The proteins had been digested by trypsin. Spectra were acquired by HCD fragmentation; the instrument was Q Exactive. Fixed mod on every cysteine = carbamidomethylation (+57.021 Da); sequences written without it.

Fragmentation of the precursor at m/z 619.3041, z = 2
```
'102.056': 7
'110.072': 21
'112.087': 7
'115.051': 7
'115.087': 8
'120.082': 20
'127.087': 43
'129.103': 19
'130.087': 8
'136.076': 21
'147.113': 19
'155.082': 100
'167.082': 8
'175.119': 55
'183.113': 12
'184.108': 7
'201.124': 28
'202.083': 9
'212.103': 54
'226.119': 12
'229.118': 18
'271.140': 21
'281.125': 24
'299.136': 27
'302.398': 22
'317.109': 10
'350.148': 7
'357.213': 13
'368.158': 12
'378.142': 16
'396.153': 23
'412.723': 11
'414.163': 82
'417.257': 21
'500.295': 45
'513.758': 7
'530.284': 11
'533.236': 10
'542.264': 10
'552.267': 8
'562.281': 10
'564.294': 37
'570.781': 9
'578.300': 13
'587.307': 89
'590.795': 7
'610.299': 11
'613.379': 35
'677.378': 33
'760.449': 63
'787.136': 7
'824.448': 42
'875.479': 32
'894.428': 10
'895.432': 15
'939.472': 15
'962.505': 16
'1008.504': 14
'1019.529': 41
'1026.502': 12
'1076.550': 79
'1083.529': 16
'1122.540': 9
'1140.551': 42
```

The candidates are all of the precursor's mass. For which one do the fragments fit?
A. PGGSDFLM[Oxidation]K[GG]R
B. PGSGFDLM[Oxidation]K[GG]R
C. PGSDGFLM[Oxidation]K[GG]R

A. b and y ions matched to peaks: 17 for A, 11 for B and 12 for C.

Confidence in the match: firm
Fragment annotation:
175.119,y1
417.257,y2
564.294,y3
677.378,y4
824.448,y5
412.723,y5++
939.472,y6
1026.502,y7
513.758,y7++
1083.529,y8
542.264,y8++
1140.551,y9
570.781,y9++
155.082,b2
212.103,b3
299.136,b4
414.163,b5
500.295,y3-CH4SO
613.379,y4-CH4SO
760.449,y5-CH4SO
875.479,y6-CH4SO
962.505,y7-CH4SO
1008.504,y7-H2O
1019.529,y8-CH4SO
1076.550,y9-CH4SO
1122.540,y9-H2O
281.125,b4-H2O
396.153,b5-H2O
127.087,a2
184.108,a3
271.140,a4
587.307,p-CH4SO++
610.299,p-H2O++
115.051,int(GG)
202.083,int(GGS)
317.109,int(GGSD)
112.087,immonium R-NH3
120.082,immonium F